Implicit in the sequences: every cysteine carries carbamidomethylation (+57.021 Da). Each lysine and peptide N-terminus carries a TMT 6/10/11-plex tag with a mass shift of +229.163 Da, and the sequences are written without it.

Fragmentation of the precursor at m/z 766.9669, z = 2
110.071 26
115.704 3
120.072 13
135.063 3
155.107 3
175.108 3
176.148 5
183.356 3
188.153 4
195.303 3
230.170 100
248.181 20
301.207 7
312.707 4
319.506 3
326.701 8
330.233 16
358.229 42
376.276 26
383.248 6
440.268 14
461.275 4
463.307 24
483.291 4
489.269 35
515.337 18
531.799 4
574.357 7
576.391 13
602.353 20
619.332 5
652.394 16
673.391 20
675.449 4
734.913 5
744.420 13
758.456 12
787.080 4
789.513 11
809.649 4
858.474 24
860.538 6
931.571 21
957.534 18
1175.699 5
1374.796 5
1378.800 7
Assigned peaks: cleaved tag 230.170 | b1 358.229 | b2 489.269 | y1 376.276 | b6 858.474 | y2 463.307 | y7 931.571 | b3 602.353 | b4 673.391 | b7 957.534 | a1 330.233 | y3 576.391 | b5 744.420 | precursor-NH3++ 758.456 | y5 789.513 | a3 574.357 | y6 860.538 | y9 1175.699 | a2 461.275
Putative peptide: QMIAANVLSK
Est. probability: 0.99
Calculated mass: 1531.9162 Da | Precursor mass error: +2.0 ppm | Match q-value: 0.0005 | From protein: ATP-dependent RNA helicase DHX8 (DHX8, Q14562) | Species: Homo sapiens

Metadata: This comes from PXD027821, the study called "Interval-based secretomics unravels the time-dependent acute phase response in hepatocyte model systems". organism=Homo sapiens. Experimental condition: material: secretome (cell culture supernatant). The sample was digested using trypsin. Mass spectrometer used: Q Exactive.